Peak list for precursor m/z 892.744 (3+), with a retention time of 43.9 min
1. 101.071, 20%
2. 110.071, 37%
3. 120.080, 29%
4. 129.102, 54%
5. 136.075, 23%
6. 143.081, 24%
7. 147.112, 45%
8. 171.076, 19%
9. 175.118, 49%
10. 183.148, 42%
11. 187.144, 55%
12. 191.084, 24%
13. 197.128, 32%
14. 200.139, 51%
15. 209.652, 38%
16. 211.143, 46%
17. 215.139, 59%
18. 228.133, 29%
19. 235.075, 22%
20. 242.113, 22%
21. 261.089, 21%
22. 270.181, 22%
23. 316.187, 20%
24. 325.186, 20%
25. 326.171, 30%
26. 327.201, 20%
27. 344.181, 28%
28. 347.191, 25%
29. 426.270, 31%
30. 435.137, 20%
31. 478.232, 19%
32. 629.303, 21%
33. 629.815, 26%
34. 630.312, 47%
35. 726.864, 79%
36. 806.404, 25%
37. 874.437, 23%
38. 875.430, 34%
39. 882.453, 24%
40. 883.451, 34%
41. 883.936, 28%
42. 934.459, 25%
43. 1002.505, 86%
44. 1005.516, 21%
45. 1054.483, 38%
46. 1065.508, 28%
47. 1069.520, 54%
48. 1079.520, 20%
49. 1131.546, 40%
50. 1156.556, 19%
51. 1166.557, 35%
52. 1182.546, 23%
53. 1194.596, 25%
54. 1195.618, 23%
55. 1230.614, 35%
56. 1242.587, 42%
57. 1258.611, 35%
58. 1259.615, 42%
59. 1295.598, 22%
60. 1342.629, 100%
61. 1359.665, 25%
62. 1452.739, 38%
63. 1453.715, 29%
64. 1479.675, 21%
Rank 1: SM(ox)MSVQSSLVMHPIYTYGSEEQR
Confidence: 55%
Other contenders: SMM(ox)SVQSSLVMHPIYTYGSEEQR 5%; something else 40%
Positional isomers that this scan does not fully resolve.
Annotation for the leading candidate: 101.071 [immonium Q] | 110.071 [immonium H] | 136.075 [immonium Y] | 171.076 [b2-CH4SO] | 175.118 [y1] | 235.075 [b2] | 435.137 [b4-H2O] | 1054.483 [y18-NH3(2+)] | 1342.629 [y11] | 1479.675 [y12]

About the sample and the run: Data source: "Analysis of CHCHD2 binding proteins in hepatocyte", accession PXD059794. The biological material was derived from Mus musculus. Sample details: material: primary hepatocytes; genotype: overexpression of human CHCHD2 (adenovirus); extract: co-immunoprecipitation eluate. The peptides come from proteins digested with trypsin. The spectra were recorded on Q Exactive HF.